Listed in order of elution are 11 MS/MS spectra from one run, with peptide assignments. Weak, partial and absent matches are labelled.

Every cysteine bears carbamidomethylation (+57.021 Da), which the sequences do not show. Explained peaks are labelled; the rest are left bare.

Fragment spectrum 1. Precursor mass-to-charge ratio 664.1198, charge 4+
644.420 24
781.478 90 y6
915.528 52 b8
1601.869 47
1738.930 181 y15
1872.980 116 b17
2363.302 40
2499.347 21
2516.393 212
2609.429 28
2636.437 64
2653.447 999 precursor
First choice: TTTRKIVDGRVVSETNDTRVLRH
Confidence in the match: low

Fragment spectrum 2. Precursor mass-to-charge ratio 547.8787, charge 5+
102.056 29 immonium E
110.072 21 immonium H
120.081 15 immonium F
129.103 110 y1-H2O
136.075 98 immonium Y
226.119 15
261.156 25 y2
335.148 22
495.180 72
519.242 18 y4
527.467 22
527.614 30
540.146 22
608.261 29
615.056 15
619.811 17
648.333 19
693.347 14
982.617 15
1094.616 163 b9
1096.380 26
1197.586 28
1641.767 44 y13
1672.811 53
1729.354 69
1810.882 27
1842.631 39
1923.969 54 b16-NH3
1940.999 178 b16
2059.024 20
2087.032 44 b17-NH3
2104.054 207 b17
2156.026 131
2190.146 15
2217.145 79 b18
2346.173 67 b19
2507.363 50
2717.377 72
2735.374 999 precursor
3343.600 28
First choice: RGVKRPREDHGRGYFEYIEENK
Confidence in the match: high
Calculated monoisotopic mass: 2734.3688 Da; Order not shown by the fragments: R1-D9, H10-E16, N21-K22

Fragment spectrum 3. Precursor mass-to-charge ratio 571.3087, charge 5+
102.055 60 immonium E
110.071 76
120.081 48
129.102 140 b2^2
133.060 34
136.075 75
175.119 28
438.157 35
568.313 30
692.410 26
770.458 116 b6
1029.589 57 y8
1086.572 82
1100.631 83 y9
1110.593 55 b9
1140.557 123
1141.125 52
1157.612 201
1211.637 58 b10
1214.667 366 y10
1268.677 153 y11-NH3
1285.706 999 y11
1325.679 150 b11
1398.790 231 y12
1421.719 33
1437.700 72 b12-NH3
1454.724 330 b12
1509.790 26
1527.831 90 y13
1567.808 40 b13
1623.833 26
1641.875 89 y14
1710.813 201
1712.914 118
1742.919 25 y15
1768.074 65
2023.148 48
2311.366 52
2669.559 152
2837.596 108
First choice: KKVWLDPNETNEIANANSRQQIRK
Confidence in the match: high
Calculated monoisotopic mass: 2851.5053 Da; Order not shown by the fragments: V3-D6, P7-E9, N17-K24

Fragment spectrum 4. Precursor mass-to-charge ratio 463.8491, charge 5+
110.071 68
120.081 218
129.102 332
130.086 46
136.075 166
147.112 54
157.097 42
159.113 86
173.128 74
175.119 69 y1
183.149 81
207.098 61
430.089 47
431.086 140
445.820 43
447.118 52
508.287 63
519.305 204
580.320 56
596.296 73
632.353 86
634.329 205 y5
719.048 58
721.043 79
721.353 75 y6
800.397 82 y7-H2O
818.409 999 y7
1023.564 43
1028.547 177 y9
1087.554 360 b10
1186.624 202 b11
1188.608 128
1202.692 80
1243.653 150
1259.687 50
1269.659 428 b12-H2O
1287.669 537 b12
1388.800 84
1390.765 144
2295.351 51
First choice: SGMKIGRIEDVTPIPSDSTRR
Confidence in the match: high
Calculated monoisotopic mass: 2314.2063 Da; Order not shown by the fragments: S1-D10, P13-I14, D17-R20

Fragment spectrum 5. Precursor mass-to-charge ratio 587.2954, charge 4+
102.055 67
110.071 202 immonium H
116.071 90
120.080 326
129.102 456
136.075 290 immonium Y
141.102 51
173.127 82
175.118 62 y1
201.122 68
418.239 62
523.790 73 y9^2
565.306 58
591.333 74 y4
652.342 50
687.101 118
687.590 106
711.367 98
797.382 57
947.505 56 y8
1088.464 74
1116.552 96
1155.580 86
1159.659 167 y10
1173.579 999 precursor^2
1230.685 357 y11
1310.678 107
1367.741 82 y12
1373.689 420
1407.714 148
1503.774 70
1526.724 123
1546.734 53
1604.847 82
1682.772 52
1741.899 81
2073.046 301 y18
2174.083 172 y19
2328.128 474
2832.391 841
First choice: DGTSDRPYSHALVAGIDRYPR
Confidence in the match: high
Calculated monoisotopic mass: 2345.1513 Da; Order not shown by the fragments: D1-G2, S4-S9, A14-D17, R18-P20

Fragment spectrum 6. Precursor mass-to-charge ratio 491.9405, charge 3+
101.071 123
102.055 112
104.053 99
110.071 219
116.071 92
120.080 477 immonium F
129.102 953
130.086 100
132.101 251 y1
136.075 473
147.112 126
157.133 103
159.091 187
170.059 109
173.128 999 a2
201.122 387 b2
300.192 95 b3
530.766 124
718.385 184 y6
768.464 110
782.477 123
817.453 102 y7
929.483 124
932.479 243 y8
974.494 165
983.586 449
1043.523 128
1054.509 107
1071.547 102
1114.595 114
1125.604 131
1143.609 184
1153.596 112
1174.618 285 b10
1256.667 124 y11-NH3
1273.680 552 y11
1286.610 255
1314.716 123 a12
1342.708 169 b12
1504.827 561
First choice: TVVNKDVFRDPAL
Confidence in the match: very high
Calculated monoisotopic mass: 1472.7987 Da; Order not shown by the fragments: T1-V2, N4-K5, F8-D10, P11-A12

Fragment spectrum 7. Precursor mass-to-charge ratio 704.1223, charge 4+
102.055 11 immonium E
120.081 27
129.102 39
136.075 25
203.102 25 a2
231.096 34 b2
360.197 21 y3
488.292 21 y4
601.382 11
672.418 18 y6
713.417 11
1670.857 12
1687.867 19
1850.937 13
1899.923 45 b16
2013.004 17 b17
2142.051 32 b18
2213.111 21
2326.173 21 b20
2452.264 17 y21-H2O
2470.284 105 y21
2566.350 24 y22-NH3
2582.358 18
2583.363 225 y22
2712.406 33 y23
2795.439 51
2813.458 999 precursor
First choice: TEISEMNRNINRLQAEIEALKGQR
Confidence in the match: high
Calculated monoisotopic mass: 2812.4614 Da; Order not shown by the fragments: S4-E16, A19-L20, G22-R24

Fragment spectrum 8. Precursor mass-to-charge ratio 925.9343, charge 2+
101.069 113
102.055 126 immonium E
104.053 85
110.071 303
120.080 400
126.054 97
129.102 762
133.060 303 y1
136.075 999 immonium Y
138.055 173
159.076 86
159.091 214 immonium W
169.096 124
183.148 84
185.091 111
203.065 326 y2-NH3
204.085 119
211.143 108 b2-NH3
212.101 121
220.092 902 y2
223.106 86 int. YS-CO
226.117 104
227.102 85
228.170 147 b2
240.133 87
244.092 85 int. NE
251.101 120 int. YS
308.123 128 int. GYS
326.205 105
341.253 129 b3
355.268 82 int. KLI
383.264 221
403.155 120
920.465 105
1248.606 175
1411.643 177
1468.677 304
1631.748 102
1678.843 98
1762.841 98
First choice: VKLISWYDNEYGYSN
Confidence in the match: high
Calculated monoisotopic mass: 1849.8523 Da; Order not shown by the fragments: V1-K2, I4-Y13

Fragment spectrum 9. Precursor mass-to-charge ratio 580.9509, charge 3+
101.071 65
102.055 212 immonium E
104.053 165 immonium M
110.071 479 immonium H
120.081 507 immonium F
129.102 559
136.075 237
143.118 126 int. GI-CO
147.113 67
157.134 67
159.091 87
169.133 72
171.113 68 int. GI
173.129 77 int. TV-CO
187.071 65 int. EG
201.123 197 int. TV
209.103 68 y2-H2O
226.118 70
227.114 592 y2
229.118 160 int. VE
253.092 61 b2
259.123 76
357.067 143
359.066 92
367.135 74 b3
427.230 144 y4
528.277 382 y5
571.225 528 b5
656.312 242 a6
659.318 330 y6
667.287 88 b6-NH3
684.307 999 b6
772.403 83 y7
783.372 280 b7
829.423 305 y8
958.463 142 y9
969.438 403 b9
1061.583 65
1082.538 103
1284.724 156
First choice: HDNFGIVEGLMTTVHA
Confidence in the match: very high
Calculated monoisotopic mass: 1739.8301 Da; Order not shown by the fragments: H1-D2, F4-G5, T13-V14, H15-A16

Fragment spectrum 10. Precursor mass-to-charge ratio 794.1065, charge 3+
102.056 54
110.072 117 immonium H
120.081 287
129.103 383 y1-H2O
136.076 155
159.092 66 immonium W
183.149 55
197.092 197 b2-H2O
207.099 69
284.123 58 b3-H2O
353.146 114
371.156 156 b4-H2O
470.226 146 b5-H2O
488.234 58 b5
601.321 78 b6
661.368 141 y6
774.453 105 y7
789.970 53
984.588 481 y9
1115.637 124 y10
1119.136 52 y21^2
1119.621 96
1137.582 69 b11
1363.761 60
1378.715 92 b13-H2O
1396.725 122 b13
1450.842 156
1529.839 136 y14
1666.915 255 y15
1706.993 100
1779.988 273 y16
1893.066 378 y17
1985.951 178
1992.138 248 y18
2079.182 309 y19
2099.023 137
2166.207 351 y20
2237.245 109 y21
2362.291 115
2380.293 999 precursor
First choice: [+42.0106]-TASSVLLHTGQKMPLIGLGTWK
Confidence in the match: very high
Calculated monoisotopic mass: 2379.2984 Da; Order not shown by the fragments: T9-Q11, P14-L15, G17-K22

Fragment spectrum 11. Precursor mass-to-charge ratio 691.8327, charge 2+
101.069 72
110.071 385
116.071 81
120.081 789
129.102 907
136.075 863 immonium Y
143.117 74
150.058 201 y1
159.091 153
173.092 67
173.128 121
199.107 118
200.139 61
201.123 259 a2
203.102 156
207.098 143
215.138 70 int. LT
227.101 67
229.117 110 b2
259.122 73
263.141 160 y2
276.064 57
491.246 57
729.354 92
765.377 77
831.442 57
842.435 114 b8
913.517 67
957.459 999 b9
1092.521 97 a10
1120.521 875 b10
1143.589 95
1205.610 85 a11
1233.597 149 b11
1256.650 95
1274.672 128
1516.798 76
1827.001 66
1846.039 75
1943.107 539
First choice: DLAGRDLTDYLM
Confidence in the match: high
Calculated monoisotopic mass: 1381.6548 Da; Order not shown by the fragments: D1-L2, A3-T8

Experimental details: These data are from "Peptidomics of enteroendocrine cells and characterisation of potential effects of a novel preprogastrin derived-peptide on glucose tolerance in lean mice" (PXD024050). Derived from Mus musculus. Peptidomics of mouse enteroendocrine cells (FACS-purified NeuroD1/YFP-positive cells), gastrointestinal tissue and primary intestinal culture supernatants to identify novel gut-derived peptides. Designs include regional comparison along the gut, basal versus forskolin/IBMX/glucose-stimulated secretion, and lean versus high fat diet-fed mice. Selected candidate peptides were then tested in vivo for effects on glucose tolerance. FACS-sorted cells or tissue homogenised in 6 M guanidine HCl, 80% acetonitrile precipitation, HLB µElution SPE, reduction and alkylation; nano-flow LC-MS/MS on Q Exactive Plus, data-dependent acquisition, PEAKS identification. The peptides went into the measurement without being digested by a protease.